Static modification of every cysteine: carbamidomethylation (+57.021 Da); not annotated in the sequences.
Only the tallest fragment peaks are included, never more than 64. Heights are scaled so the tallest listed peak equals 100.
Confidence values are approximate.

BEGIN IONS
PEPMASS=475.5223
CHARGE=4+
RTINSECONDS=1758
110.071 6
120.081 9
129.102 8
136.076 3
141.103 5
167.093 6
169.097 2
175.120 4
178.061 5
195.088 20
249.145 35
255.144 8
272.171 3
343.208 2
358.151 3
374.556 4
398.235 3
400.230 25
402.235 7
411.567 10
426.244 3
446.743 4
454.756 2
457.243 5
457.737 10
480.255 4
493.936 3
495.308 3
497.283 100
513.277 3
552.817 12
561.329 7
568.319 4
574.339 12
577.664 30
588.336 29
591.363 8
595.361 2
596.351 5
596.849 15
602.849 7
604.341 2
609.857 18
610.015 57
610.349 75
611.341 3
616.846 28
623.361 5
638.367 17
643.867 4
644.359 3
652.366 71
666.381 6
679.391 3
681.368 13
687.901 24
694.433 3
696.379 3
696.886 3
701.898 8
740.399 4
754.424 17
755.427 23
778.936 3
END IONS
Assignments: 141.103 = a2 | 169.097 = b2 | 175.120 = y1 | 249.145 = y5++ | 255.144 = y2-NH3 | 272.171 = y2 | 343.208 = y3 | 400.230 = y4 | 454.756 = b9++ | 480.255 = y5-NH3 | 497.283 = y5 | 574.339 = y11++ | 577.664 = y17+++ | 588.336 = b12++ | 596.351 = y6 | 609.857 = y12++ | 610.015 = y18+++ | 610.349 = y18+++ isotope | 652.366 = b13++ | 681.368 = b7 | 701.898 = b14++ | 778.936 = b16++
Proposed peptide: APARLGDARPGLQVPGAPR (confidence 99%)
Chemical formula: C82H139N29O23 | Calculated monoisotopic mass: 1898.0599 Da | Matched intensity: 61% | Bond coverage: 12 of 18 | Measured neutral mass: 1898.060 Da | Residues the ladder does not order: A3-D7, P10-L12

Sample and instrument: Recorded for this sample: run type: standard. Precursors were fragmented using HCD. The peptides are synthetic standards.